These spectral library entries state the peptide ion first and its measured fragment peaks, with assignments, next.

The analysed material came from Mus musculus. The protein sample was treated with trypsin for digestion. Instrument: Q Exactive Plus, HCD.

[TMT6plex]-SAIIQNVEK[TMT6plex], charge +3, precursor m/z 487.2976
(101.071 799) <Imm-Q>;
(102.055 643) <Imm-E>;
(110.071 2363);
(112.087 153);
(120.081 1019);
(136.075 507);
(141.102 1295);
(155.081 163);
(158.092 354);
(161.091 307);
(164.095 820);
(164.920 152);
(169.097 1915);
(173.149 173);
(175.118 873);
(176.159 475);
(186.123 441);
(186.152 158);
(188.159 423);
(191.114 1260);
(207.124 323);
(213.086 305);
(219.169 519);
(226.082 350);
(229.165 214);
(230.169 9999) <whole tag>;
(233.184 322);
(234.921 154);
(242.149 181);
(243.108 177);
(246.619 512);
(247.195 176);
(248.180 3012);
(258.144 2309);
(262.150 633);
(262.207 318);
(263.191 170);
(278.169 285);
(278.200 592);
(280.128 452);
(281.144 1431);
(294.164 155);
(310.649 258);
(313.243 386);
(317.201 894) <b1>;
(323.248 1310);
(324.194 255);
(329.238 175);
(330.192 276);
(338.222 1393);
(343.253 412);
(345.196 948);
(358.228 396);
(359.211 291);
(360.243 453) <a2>;
(368.233 938);
(376.274 4704) <y1>;
(386.258 1066);
(388.238 2756) <b2>;
(414.290 171);
(416.271 311);
(442.321 369);
(447.312 330);
(455.315 163);
(459.275 438);
(459.310 165);
(461.276 349);
(463.306 455);
(469.293 280);
(471.348 348);
(473.326 940) <a3>;
(475.343 166);
(483.311 174) <b3-H2O>;
(490.836 347);
(492.230 943);
(501.322 5224) <b3>;
(505.317 3257) <y2>;
(556.292 566);
(556.364 1192);
(559.327 395);
(570.360 1599);
(588.362 358);
(602.359 954);
(604.384 480) <y3>;
(614.405 1698) <b4>;
(619.341 161);
(620.290 1125);
(621.654 151);
(641.379 287);
(651.874 790);
(669.374 370);
(701.406 421) <y4-NH3>;
(705.376 179);
(714.467 153) <a5>;
(718.427 547) <y4>;
(733.373 565);
(742.464 570) <b5>;
(743.456 280);
(782.457 295);
(856.506 402) <b6>
Estimated confidence: 99%

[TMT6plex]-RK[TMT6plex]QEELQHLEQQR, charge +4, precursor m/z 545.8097
(101.071 796) <Imm-Q>;
(102.055 129) <Imm-E>;
(110.071 9999) <Imm-H>;
(112.087 134) <Imm-R-NH3>;
(116.070 136);
(158.092 635) <y1-NH3>;
(158.135 224);
(175.118 2084) <y1>;
(176.159 256);
(186.086 615);
(212.102 124);
(215.138 284);
(221.102 373);
(223.154 402) <internal HL-CO>;
(230.169 1450) <whole tag>;
(235.511 206);
(240.097 380);
(249.097 287);
(251.149 452) <internal HL>;
(268.139 132);
(269.124 258);
(286.149 576) <y2-NH3>;
(300.129 219);
(303.176 464) <y2>;
(324.881 274);
(334.213 133) <b4^3>;
(337.149 322);
(362.181 131);
(367.896 1208);
(376.273 547);
(377.227 1135) <b5^3>;
(380.155 143);
(390.196 384);
(396.198 333);
(405.590 489);
(405.713 1224) <y6^2>;
(413.222 307) <y3-H2O>;
(414.208 346) <y3-NH3>;
(414.924 370) <b6^3>;
(420.597 562);
(431.234 1889) <y3>;
(448.276 1442);
(457.608 2457) <b7^3>;
(460.736 138) <y7-H2O^2>;
(482.952 309);
(486.775 252);
(486.819 244);
(488.286 585);
(488.623 1082);
(488.964 299);
(492.804 334);
(493.962 1231);
(497.619 500);
(500.816 807) <b4^2>;
(503.294 1330) <b8^3>;
(524.646 383);
(526.319 132);
(531.991 131);
(532.292 133);
(537.548 323);
(541.554 1348) <precursor-NH3^4>;
(541.804 1942) <precursor-NH3^4 iso1>;
(542.265 549) <y4-H2O>;
(542.827 345);
(551.340 973);
(556.333 126) <b5-H2O^2>;
(556.824 1174) <b5-NH3^2>;
(560.276 4804) <y4>;
(565.337 2895) <b5^2>;
(583.529 316);
(584.001 369) <b10^3>;
(589.678 134);
(591.410 279);
(599.367 328);
(607.883 708);
(613.365 459) <b6-NH3^2>;
(621.388 467);
(621.879 2014) <b6^2>;
(630.392 1114);
(647.324 137);
(651.360 132);
(663.398 279);
(663.905 300);
(664.897 124);
(669.364 360);
(671.910 2044);
(673.359 3725) <y5>;
(677.391 806) <b7-NH3^2>;
(677.443 125);
(678.440 362);
(685.908 6489) <b7^2>;
(731.924 272);
(739.931 496);
(740.438 1082);
(746.423 281);
(754.434 847) <b8^2>;
(754.939 950) <b8^2 iso1>;
(791.521 196);
(810.417 1272) <y6>;
(1242.747 214) <b6>
Estimated confidence: 99%

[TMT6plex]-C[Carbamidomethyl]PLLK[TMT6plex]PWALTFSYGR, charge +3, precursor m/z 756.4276
(112.087 378) <Imm-R-NH3>;
(115.086 241);
(116.071 329);
(120.081 1081) <Imm-F>;
(125.071 237);
(133.043 428) <Imm-C(cam)>;
(136.075 1627) <Imm-Y>;
(158.092 790) <y1-NH3>;
(173.149 470);
(175.118 1897) <y1>;
(175.155 744);
(176.159 852);
(183.148 741) <internal PL-CO>;
(186.152 249);
(188.159 967);
(211.143 752) <internal PL>;
(215.113 533) <y2-NH3>;
(221.127 261) <internal TF-CO>;
(223.106 274) <internal SY-CO>;
(230.169 9999) <whole tag>;
(232.139 375) <y2>;
(248.180 560);
(248.642 365);
(249.122 272) <internal TF>;
(251.102 226) <internal SY>;
(256.143 473) <internal PW-CO>;
(284.138 759) <internal PW>;
(299.190 266);
(312.167 301);
(313.242 454);
(315.176 1688);
(324.227 231) <internal PLL>;
(329.192 1790);
(352.252 215);
(355.175 930) <internal PWA>;
(362.204 4126) <a1>;
(378.176 415) <y3-NH3>;
(386.258 488);
(390.199 5087) <b1>;
(393.232 309);
(395.202 296) <y3>;
(449.190 436);
(468.259 290) <internal PWAL>;
(471.348 210) <internal LK[TMT6plex]>;
(482.233 353) <y4>;
(487.251 326) <b2>;
(492.336 225);
(520.332 528);
(521.844 998);
(535.841 4131) <b5^2>;
(540.300 370);
(572.341 658) <a3>;
(600.336 1292) <b3>;
(612.251 480);
(629.302 436) <y5>;
(653.488 417);
(663.409 645);
(677.407 785) <b7^2>;
(681.483 1040) <internal PLLK[TMT6plex]>;
(685.423 382) <a4>;
(711.323 336);
(712.924 1183) <b8^2>;
(713.421 1838) <b4>;
(730.349 571) <y6>;
(730.445 622);
(742.086 208);
(742.418 324);
(750.759 375) <precursor-NH3^3>;
(768.431 407);
(769.472 492) <b9^2>;
(777.930 368) <y11^2>;
(778.432 485) <y11^2 iso1>;
(803.947 228);
(811.486 221);
(817.403 302);
(819.987 391) <b10^2>;
(832.465 305);
(834.975 428);
(841.518 254);
(843.431 688) <y7>;
(858.387 225);
(913.549 561);
(914.466 895) <y8>;
(928.531 269) <b12-NH3^2>;
(937.538 249);
(939.540 1875) <y14^2>;
(940.041 2551) <y14^2 iso1>;
(1019.553 365);
(1020.055 548);
(1047.566 298);
(1055.074 388);
(1055.573 1145);
(1056.075 2281);
(1100.545 414) <y9>;
(1180.583 284) <y10-NH3>;
(1197.599 3511) <y10>;
(1554.859 228) <y11>;
(1720.956 341);
(1721.952 397);
(1954.016 258)
Estimated confidence: 99%